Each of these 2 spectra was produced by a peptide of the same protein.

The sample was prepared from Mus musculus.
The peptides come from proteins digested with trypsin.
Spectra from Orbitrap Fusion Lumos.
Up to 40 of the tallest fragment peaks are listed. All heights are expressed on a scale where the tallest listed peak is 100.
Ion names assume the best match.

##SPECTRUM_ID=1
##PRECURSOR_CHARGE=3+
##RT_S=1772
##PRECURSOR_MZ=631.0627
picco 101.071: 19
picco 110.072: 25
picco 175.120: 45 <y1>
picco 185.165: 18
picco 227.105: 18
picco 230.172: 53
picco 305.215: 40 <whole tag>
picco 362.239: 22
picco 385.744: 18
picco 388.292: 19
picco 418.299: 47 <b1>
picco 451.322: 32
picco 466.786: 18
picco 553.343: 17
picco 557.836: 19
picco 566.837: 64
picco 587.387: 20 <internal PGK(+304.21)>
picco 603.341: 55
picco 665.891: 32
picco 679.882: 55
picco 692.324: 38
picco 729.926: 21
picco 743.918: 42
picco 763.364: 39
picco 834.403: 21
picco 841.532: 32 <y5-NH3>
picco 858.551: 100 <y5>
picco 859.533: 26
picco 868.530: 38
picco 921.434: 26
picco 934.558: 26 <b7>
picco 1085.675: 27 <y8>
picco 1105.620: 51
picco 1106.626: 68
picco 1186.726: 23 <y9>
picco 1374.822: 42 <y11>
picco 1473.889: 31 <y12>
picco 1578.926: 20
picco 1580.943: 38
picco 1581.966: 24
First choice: (+304.21)-LVSTTGAVPGK(+304.21)PR
Chance of being right: 0.99

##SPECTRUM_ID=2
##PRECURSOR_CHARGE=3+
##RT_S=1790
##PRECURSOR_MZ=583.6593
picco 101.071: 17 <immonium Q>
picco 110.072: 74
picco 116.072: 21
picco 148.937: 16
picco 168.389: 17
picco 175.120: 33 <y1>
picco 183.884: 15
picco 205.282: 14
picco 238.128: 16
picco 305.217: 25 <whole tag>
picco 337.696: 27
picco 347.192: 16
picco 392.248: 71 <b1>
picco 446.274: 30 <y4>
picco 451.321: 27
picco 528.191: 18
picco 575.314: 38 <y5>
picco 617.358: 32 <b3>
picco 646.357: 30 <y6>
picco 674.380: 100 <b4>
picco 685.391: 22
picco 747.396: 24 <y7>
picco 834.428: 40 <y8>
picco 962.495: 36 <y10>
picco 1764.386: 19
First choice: (+304.21)-SPQGLGASTAEISAR
Chance of being right: 0.90

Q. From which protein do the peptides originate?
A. Receptor-type tyrosine-protein phosphatase delta (Ptprd, Q64487).